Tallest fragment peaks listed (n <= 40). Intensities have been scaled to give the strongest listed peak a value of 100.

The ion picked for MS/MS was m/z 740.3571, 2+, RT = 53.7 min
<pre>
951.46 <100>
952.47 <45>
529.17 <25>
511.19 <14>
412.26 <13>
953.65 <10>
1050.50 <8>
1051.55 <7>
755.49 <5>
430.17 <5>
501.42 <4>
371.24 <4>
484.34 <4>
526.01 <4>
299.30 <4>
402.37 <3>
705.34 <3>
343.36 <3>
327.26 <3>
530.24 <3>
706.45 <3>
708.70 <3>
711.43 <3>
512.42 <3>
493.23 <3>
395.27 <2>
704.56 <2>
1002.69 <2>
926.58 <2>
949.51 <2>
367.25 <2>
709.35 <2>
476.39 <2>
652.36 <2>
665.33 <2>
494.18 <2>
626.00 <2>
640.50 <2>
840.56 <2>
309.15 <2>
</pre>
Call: SDGGLVPVDSFSGSR
Chance of being right: 90%
Close rivals: none close
PTMs: none
Backbone bonds with an ion: 2 of 14
Measured neutral mass: 1478.700 Da
Assigned peaks:
* 412.26 = b5-H2O
* 430.17 = b5
* 476.39 = y9 2+
* 511.19 = b6-H2O
* 529.17 = b6
* 530.24 = b6 isotope
* 951.46 = y9
* 952.47 = y9 isotope
* 1050.50 = y10
* 1051.55 = y10 isotope

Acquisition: Taxon: Sus scrofa domesticus. Sample details: strain: Pietrain; material: ejaculated spermatozoa; health: mature fertile; fraction: gel band 3; extract: SDS extraction, SDS-PAGE in-gel tryptic digest. Proteolysis was carried out with trypsin. Spectra were acquired by CID fragmentation; the instrument was LTQ Orbitrap Velos. Expect fragment mass errors of up to 0.5 m/z.